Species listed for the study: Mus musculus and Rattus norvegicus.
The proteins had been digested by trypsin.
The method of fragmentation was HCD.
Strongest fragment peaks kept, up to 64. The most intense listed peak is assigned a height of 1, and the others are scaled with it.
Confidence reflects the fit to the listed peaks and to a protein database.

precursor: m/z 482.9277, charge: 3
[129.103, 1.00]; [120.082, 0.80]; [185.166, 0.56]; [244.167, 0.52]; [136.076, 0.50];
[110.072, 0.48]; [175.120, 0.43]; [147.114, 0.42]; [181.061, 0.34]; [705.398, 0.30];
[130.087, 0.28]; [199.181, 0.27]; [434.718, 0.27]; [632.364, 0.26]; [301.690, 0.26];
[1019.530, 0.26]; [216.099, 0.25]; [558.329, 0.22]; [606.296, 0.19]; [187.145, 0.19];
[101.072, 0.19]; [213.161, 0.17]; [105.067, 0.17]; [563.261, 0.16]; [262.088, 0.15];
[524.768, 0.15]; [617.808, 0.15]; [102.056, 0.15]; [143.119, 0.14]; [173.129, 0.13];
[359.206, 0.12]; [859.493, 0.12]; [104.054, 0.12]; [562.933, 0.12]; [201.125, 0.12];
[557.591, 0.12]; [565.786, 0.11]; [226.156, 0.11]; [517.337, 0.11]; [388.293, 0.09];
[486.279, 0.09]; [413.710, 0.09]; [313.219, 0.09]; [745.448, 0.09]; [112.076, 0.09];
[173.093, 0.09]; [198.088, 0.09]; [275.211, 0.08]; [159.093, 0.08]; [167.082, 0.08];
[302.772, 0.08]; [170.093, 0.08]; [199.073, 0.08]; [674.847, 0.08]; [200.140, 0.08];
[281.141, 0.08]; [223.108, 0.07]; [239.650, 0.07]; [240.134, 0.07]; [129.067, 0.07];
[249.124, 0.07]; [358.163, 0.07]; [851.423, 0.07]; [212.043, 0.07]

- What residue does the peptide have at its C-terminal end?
  It is lysine (K).

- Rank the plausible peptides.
  VLSQC[+57.0215]NIDELKK, confident, 99%

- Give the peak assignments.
  101.072 [immonium Q]; 102.056 [immonium E]; 129.103 [y1-H2O]; 130.087 [y1-NH3]; 147.114 [y1]; 185.166 [a2]; 213.161 [b2]; 275.211 [y2]; 358.163 [int. IDE]; 388.293 [y3]; 517.337 [y4]; 565.786 [y9-NH3(2+)]; 617.808 [y10(2+)]; 632.364 [y5]; 745.448 [y6]; 859.493 [y7]; 1019.530 [y8]